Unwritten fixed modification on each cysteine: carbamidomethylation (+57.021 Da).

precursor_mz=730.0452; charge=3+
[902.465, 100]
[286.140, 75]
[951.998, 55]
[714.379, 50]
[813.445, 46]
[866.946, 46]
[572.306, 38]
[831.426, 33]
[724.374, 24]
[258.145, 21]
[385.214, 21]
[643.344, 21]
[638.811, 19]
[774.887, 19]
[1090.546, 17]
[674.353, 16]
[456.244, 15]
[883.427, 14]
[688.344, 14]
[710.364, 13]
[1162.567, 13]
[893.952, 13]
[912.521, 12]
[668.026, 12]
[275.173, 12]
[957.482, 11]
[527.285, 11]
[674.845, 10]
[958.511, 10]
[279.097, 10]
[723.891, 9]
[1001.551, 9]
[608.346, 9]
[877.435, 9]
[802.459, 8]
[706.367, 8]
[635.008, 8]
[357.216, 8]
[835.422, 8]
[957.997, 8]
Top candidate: ADVVAALEGGEKNVVAAPAEQK + a sodium ion in place of a proton (+21.982 Da) (site open)
Conf.: very likely, 90%
Measured neutral mass: 2187.114 Da
Annotated peaks:
- 258.145: a(3)+
- 275.173: y(2)+
- 286.140: b(3)+
- 357.216: a(4)+
- 385.214: b(4)+
- 456.244: b(5)+
- 527.285: b(6)+
- 572.306: y(5)+
- 638.811: b(13)++
- 643.344: y(6)+
- 668.026: y(20)+++
- 688.344: b(14)++
- 706.367: y(21)+++
- 710.364: y(14)++
- 714.379: y(7)+
- 724.374: parent-NH3+++
- 774.887: y(15)++
- 813.445: y(8)+
- 831.426: y(16)++
- 866.946: y(17)++
- 893.952: y(18)-NH3++
- 902.465: y(18)++
- 912.521: y(9)+
- 951.998: y(19)++
- 957.482: b(20)++
- 1162.567: b(12)+

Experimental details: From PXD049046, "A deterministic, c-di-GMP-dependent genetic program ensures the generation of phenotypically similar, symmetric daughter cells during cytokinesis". Organism(s): Myxococcus xanthus. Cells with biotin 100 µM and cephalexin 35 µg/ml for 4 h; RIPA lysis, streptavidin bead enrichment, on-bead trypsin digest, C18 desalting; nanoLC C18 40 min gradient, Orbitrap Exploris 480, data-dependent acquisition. The sample: material: cells; treatment: biotin 100 µM and cephalexin 35 µg/ml; time: 4 h; medium: 1% CTT liquid medium; extract: streptavidin enrichment of biotinylated proteins, on-bead tryptic digest. Cleavage enzyme: trypsin. How were the spectra acquired? On Orbitrap Exploris 480, using HCD.